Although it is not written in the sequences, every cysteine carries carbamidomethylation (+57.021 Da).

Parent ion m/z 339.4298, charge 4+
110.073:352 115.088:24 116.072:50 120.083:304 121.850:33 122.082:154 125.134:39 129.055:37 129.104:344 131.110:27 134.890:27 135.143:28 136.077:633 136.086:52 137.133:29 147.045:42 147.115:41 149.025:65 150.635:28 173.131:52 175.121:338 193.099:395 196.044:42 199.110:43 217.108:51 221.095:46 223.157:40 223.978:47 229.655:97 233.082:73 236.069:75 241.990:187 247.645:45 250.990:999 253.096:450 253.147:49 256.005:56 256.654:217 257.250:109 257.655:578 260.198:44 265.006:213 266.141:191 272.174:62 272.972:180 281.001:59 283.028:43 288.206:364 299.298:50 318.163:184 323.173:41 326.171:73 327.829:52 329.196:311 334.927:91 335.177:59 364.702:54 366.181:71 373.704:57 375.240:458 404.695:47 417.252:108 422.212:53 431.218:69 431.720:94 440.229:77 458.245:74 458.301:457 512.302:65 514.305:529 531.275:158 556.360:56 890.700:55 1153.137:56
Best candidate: DHIKDSFHSLR (almost certain)
Modified residues: none; Theoretical neutral mass: 1353.6789 Da; Matched intensity: 28%; Protein match: Protein max (MAX, P61244); Protein positions: 37-47; Neutral mass: 1353.690 Da; Order taken from the database: D1-H2, S6-F7
Labelled peaks: immonium H = 110.073; immonium F = 120.083; y1 = 175.121; b4 2+ = 247.645; b2 = 253.096; y4 2+ = 256.654; y2 = 288.206; precursor-H2O 4+ = 334.927; precursor-NH3 4+ = 335.177; y6-H2O 2+ = 364.702; b3 = 366.181; y6 2+ = 373.704; y3 = 375.240; y7-H2O 2+ = 422.212; y7 2+ = 431.218; y4 = 512.302

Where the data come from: Organism: Homo sapiens. Enzymatic digestion was performed using trypsin. Frag. method: HCD.